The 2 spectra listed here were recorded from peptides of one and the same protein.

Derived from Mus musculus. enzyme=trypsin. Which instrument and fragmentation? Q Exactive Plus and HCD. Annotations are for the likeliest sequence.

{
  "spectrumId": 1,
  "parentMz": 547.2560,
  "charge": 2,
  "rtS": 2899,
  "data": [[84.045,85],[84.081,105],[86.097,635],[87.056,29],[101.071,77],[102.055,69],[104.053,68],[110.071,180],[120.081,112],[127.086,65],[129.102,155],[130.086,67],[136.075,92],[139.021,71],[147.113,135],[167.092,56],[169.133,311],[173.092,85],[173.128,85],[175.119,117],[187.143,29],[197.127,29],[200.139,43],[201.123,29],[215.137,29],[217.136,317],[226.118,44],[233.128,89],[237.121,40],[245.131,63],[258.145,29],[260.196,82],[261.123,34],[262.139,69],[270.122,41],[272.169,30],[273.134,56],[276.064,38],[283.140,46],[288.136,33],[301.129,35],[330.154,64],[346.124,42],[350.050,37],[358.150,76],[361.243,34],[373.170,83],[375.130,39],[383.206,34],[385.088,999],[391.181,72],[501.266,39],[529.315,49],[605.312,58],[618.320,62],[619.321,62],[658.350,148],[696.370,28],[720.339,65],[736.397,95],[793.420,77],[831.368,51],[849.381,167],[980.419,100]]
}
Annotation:
147.113  y1 +K
262.139  y2 +D
391.181  y3 +E
605.312  y5 +TI
720.339  y6 +D
849.381  y7 +E
980.419  y8 +M
245.131  b2 +IM
129.102  y1-H2O
130.086  y1-NH3
373.170  y3-H2O
831.368  y7-H2O
217.136  a2
346.124  int EDT
84.045  immonium E-H2O
84.081  immonium K-NH3
86.097  immonium L/I
102.055  immonium E
104.053  immonium M
Leading candidate: IMEDTIEDK
Posterior probability: 0.99

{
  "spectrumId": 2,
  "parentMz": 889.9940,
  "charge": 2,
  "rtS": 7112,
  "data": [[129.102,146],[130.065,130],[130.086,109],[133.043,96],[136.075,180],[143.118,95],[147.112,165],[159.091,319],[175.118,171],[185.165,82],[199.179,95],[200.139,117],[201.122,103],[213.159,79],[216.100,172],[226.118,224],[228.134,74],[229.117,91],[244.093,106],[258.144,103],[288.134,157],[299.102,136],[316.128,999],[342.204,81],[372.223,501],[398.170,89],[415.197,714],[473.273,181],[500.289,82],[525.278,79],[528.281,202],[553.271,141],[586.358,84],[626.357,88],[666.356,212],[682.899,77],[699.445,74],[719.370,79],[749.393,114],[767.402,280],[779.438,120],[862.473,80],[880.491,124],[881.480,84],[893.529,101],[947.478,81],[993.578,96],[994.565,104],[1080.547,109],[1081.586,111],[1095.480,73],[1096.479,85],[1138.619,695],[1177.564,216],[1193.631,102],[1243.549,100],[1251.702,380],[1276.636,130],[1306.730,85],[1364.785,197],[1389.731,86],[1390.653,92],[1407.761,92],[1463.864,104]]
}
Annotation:
147.112  y1 +K
372.223  y3 +PQ
473.273  y4 +T
586.358  y5 +L
699.445  y6 +I
893.529  y7 +H[Carbamidomethyl]
994.565  y8 +T
1081.586  y9 +S
1138.619  y10 +G
1251.702  y11 +I
626.357  y11 2+
1364.785  y12 +L
682.899  y12 2+
1463.864  y13 +V
316.128  b2 +WE
415.197  b3 +V
528.281  b4 +L
1080.547  b9
1193.631  b10 +I
1306.730  b11 +L
1407.761  b12 +T
129.102  y1-H2O
130.086  y1-NH3
258.144  y2-NH3
767.402  b7-H2O
288.134  a2
500.289  a4
881.480  prec-NH3 2+
185.165  int VL-CO
201.122  int EV-CO
213.159  int VL
226.118  int PQ
229.117  int EV
342.204  int EVL
159.091  immonium W
Leading candidate: WEVLIGSTH[Carbamidomethyl]ILTPQK
Posterior probability: 0.90

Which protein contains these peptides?
Syntaxin-binding protein 1 (Stxbp1, O08599).

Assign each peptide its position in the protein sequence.
IMEDTIEDK (485-493), WEVLIGSTHILTPQK (563-577).

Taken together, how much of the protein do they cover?
Coverage: 24 of 594 residues, 4%.